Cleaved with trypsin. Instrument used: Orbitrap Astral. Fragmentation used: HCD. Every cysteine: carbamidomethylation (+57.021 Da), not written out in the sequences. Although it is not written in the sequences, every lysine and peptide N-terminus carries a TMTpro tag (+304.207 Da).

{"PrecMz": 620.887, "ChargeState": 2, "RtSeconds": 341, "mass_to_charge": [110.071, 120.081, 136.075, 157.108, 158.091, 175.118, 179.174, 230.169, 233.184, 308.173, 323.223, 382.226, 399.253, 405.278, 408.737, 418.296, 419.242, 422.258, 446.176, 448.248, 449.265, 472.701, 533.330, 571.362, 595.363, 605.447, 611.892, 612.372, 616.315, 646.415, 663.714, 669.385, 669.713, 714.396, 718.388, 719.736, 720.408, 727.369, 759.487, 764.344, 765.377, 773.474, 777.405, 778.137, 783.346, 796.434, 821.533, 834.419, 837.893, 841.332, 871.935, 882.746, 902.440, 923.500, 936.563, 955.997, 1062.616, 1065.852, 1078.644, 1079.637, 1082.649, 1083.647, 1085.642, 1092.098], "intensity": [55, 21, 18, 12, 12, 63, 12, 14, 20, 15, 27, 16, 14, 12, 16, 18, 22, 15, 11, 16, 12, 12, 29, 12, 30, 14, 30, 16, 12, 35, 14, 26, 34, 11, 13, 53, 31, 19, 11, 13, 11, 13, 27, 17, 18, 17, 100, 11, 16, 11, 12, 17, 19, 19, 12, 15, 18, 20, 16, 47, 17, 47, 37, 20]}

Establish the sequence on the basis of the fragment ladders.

A neutral mass of 1239.759 Da follows from the precursor at m/z 620.887 with charge 2+.

y ions read from the C-terminal end; the starting point is water plus a proton (19.018):
y1 175.118: +156.100 = R
y 595.363: +420.245 = an open gap
y 821.533: +226.170 = a mass that would fit L/I + L/I
Last y -> MH+ (whole peptide): 419.23 = D with the terminal +304.21

Beginning at a proton (1.007), read the b ions from the N-terminus:
b2 533.330: +532.323 = perhaps D + L/I, or E + V, after taking off the terminal +304.21 (order unknown)
b3 646.415: +113.085 = L/I
b4 759.487: +113.072 = L/I

From b 533.330, y 821.533 and the neutral mass: 113.09 = L/I
From b 759.487, y 175.118 and the neutral mass: 307.17 = an open gap

So far the sequence reads DLLL<gap 307.17>R, with masses in place of the unread parts. L stands for leucine or isoleucine, which have the same mass.

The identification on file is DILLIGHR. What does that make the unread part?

IGH accounts for the 307.17 gap (calc. 307.164).
The whole peptide comes to 1239.762 Da, against 1239.759 measured.

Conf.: probable
Marked peaks: 110.071 [immonium H], 157.108 [y1-H2O], 158.091 [y1-NH3], 175.118 [y1], 533.330 [b2], 595.363 [y5], 611.892 [precursor-H2O^2], 612.372 [precursor-NH3^2], 646.415 [b3], 759.487 [b4], 821.533 [y7]